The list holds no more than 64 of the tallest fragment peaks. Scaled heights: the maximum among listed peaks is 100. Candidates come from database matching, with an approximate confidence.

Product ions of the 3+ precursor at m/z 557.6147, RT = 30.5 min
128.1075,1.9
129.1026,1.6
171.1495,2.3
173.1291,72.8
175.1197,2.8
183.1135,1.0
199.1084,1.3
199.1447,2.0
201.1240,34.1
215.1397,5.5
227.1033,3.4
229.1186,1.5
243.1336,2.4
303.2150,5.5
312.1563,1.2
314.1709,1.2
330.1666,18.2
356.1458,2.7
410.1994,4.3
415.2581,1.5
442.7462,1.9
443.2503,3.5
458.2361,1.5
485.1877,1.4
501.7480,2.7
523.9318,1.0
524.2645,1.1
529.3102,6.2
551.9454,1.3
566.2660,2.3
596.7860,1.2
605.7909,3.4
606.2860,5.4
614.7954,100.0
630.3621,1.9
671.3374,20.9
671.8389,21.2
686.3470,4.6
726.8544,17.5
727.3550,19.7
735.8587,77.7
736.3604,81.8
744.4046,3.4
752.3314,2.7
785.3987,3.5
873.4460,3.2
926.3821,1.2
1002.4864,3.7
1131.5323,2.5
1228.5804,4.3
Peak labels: 175.1197 [y1 +R] | 303.2150 [y2 +K] | 529.3102 [y4 +PE] | 630.3621 [y5 +T] | 744.4046 [y6 +N] | 873.4460 [y7 +E] | 1002.4864 [y8 +E] | 501.7480 [y8(2+)] | 1131.5323 [y9 +E] | 566.2660 [y9(2+)] | 1228.5804 [y10 +P] | 614.7954 [y10(2+)] | 671.3374 [y11(2+) +L] | 735.8587 [y12(2+) +E] | 785.3987 [y13(2+) +V] | 523.9318 [y13(3+)] | 201.1240 [b2 +TV] | 330.1666 [b3 +E] | 443.2503 [b4 +L] | 605.7909 [y10-H2O(2+)] | 606.2860 [y10-NH3(2+)] | 726.8544 [y12-H2O(2+)] | 183.1135 [b2-H2O] | 312.1563 [b3-H2O] | 173.1291 [a2] | 415.2581 [a4] | 199.1084 [internal TP] | 215.1397 [internal EL-CO] | 227.1033 [internal PE] | 229.1186 [internal VE] | 243.1336 [internal EL] | 356.1458 [internal PEE] | 485.1877 [internal PEEE] | 524.2645 [y13(3+) 13C] | 671.8389 [y11(2+) 13C] | 727.3550 [y12-H2O(2+) 13C] | 736.3604 [y12(2+) 13C]
Putative IDs:
1. TVELPEEENTPEKR, probability 99%
Modified residues: none
Formula: C70H115N19O28
Theoretical neutral mass: 1669.8159 Da
Source protein: Neuronal calcium sensor 1 (NCS1, P62166)
Position in protein: 135-148
Observed mass: 1669.822 Da
Order not shown by the fragments: P11-E12

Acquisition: The sample derives from Homo sapiens. Fragment ions were generated by HCD.